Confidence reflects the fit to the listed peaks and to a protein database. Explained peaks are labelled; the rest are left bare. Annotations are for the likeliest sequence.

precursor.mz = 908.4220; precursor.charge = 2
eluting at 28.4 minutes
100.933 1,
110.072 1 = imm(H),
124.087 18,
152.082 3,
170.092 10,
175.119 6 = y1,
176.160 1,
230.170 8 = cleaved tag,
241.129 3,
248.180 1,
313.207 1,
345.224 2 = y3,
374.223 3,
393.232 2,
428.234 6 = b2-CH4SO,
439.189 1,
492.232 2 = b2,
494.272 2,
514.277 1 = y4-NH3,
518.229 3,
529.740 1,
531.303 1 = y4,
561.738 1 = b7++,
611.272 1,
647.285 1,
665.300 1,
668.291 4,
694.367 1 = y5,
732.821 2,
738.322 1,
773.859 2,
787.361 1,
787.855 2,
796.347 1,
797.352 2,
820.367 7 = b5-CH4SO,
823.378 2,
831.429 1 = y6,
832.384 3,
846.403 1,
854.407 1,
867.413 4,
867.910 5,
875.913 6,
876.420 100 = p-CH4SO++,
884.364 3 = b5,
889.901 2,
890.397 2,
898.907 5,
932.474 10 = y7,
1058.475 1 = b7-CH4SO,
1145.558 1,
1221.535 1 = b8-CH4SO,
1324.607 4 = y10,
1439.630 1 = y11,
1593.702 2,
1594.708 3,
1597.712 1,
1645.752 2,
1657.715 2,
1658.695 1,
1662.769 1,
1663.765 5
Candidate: (tmt)-M(ox)DNYDTHYWGLR [0.90]
Molecular formula: C78[13C]4H115N20[15N]O24S | Matched intensity: 57% | Cleavages seen: 8 of 11 | Measured neutral mass: 1814.829 Da | Order taken from the database: N3-D5, G10-L11

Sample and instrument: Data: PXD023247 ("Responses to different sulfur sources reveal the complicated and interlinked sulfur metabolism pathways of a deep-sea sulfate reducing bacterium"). Species sampled: Oceanidesulfovibrio marinus. The proteins underwent trypsin digestion. Instrument = Q Exactive Plus; fragmentation = HCD.